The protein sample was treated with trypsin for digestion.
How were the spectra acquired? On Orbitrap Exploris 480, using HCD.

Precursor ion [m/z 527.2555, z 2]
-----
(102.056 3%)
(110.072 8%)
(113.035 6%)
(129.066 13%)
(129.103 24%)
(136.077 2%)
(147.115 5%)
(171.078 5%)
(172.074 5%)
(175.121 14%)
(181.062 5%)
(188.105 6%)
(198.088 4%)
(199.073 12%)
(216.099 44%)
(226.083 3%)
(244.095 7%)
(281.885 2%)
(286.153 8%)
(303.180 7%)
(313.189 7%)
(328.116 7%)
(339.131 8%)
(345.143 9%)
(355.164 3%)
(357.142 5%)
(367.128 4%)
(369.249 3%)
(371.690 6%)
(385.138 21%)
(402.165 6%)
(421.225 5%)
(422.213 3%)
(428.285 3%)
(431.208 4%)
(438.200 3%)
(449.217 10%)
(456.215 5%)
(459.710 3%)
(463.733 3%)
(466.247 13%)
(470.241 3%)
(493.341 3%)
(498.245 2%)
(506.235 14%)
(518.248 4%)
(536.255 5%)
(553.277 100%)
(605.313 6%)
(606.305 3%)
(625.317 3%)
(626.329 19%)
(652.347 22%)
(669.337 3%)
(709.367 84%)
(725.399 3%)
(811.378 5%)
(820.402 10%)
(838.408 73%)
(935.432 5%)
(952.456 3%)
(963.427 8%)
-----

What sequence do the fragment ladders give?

With m/z 527.2555 and charge 2+, the precursor has a neutral mass of 1052.496 Da.

The y ladder begins at 19.018 (water plus a proton) and is read from the C-terminus:
y1 175.121: +156.103 = R
y2 303.180: +128.059 = Q
y3 466.247: +163.067 = Y
y4 553.277: +87.030 = S
y5 652.347: +99.070 = V
y6 709.367: +57.020 = G
y7 838.408: +129.041 = E
y8 952.456: +114.048 = N
From the final y ion to the whole peptide (MH+): 101.05 = T

The b ladder begins at 1.007 (a proton) and is read from the N-terminus:
b2 216.099: +215.092 = a gap (could be N + T, or Q + S, in either order)
b3 345.143: +129.044 = E
b4 402.165: +57.022 = G

So the match is TNEGVSYQR, and its mass works out to 1052.489 Da.

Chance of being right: 99%
Peak labels: y4 at 553.277, y6 at 709.367, y7 at 838.408, b2 at 216.099, y5 at 652.347, b4-NH3 at 385.138, y1 at 175.121, y3 at 466.247, b2-NH3 at 199.073, y3-NH3 at 449.217, y7-H2O at 820.402, b3 at 345.143, y2-NH3 at 286.153, b3-NH3 at 328.116, y2 at 303.180, internal-NE at 244.095, a2 at 188.105, b4 at 402.165, y8-NH3 at 935.432, y4-NH3 at 536.255, b2-H2O at 198.088, precursor-H2O^2+ at 518.248, y8 at 952.456, immonium E at 102.056, internal-NE-H2O at 226.083, immonium Y at 136.077